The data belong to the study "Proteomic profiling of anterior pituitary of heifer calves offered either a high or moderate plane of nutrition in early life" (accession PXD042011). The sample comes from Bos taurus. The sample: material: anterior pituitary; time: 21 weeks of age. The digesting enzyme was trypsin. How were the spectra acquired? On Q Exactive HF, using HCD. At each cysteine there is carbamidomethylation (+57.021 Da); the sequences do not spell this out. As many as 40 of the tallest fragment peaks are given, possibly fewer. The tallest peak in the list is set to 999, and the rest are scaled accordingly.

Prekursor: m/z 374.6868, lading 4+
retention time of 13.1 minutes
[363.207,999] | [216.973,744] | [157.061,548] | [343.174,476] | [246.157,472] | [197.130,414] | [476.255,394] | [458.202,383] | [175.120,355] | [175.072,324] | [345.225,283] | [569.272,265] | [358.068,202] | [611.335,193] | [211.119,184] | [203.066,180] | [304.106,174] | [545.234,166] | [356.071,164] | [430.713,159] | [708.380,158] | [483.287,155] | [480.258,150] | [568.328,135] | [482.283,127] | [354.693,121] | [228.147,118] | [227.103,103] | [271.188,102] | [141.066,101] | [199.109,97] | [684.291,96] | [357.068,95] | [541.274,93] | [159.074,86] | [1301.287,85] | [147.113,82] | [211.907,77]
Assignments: 363.207 -> y6++, 343.174 -> DAR internal, 246.157 -> y2, 476.255 -> y8++, 458.202 -> DARD internal, 175.120 -> y1, 175.072 -> a2, 611.335 -> y5-NH3, 203.066 -> b2, 545.234 -> b5, 708.380 -> y6-NH3, 480.258 -> EPPR internal, 354.693 -> y6-NH3++, 228.147 -> y2-H2O
Assignment: SDARDPEPPREAR (confidence 0.90)
Modifications: none | Precursor mass error: +0.4 ppm | Share of listed intensity explained: 50% | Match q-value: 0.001 | Source protein: TMX4 protein (TMX4, A6H732) | Location: 294-306 | Stretches of unproven order: S1-D2, A3-D5, P6-E7, P8-E11